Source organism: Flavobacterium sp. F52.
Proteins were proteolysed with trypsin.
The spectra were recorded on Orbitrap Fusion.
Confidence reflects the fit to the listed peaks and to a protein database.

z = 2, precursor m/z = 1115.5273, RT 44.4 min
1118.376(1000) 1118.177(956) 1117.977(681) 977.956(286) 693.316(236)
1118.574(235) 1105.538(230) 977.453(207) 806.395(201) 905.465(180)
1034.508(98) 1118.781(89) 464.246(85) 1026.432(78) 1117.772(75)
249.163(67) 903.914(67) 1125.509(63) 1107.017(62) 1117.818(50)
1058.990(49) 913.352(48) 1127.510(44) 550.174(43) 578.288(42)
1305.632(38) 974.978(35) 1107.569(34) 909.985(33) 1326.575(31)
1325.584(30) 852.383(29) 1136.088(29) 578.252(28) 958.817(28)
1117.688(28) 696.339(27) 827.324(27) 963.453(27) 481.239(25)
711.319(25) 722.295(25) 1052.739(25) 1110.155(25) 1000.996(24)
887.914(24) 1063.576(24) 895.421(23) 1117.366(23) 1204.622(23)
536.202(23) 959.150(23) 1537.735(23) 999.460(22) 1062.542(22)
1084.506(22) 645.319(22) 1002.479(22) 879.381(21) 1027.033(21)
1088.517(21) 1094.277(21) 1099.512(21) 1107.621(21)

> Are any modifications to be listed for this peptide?
No, none to report.

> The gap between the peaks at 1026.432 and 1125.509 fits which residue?
Observed 99.077, residue mass 99.068, matched to valine (V).

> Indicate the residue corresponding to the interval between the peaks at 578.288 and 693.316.
A residue mass of 115.027, that of aspartate (D), matches the observed gap of 115.028.

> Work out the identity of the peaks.
249.163 (a2+), 464.246 (y4+), 481.239 (b4+), 578.252 (b5-H2O+), 578.288 (y5+), 693.316 (y6+), 806.395 (y7+), 903.914 (y17++), 905.465 (y8+), 913.352 (b8+), 977.453 (y18++), 977.956 (y18++ isotope), 1026.432 (b9+), 1034.508 (y9+), 1058.990 (y19++), 1088.517 (y10-NH3+), 1105.538 (y10+), 1107.017 (precursor-NH3++), 1125.509 (b10+), 1204.622 (y11+), 1325.584 (b12+), 1537.735 (b14+)

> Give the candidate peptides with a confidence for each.
LYFGDDDSLVAEVIDNTTSR (confident)

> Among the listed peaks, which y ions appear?
y4, y5, y6, y7, y8, y9, y10, y11, y17, y18 and y19.